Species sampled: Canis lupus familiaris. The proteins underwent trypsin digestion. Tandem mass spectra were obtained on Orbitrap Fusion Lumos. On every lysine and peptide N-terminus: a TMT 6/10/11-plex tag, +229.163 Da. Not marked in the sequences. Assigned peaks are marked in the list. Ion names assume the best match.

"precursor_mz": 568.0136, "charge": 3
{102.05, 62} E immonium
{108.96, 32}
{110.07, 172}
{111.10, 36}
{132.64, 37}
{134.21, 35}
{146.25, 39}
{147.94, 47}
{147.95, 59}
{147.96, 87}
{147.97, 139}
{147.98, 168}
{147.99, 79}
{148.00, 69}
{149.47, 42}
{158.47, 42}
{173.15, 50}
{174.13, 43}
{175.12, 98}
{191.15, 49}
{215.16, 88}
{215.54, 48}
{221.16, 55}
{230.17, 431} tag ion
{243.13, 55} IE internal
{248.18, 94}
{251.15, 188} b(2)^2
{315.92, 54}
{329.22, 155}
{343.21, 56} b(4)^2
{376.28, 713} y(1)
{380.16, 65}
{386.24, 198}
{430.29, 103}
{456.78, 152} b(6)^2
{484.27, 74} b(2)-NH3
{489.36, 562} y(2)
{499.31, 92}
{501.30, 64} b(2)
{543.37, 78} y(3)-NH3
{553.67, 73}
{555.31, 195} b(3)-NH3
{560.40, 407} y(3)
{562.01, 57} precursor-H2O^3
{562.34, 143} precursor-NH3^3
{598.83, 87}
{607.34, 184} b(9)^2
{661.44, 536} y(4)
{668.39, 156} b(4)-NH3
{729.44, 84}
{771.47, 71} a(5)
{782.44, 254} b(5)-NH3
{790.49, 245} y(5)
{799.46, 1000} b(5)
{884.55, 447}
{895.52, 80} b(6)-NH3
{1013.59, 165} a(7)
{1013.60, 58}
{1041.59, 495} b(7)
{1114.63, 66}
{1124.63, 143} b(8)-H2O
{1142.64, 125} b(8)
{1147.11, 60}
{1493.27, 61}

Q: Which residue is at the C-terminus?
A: K, lysine.

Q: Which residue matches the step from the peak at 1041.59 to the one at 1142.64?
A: The gap amounts to 101.05; the matching residue is threonine (T) at residue mass 101.05.

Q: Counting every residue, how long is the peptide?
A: Residues: 11.

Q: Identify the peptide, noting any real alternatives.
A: RDALNIETAIK, 99%

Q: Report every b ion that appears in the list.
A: b2, b4, b5, b6, b7, b8 and b9.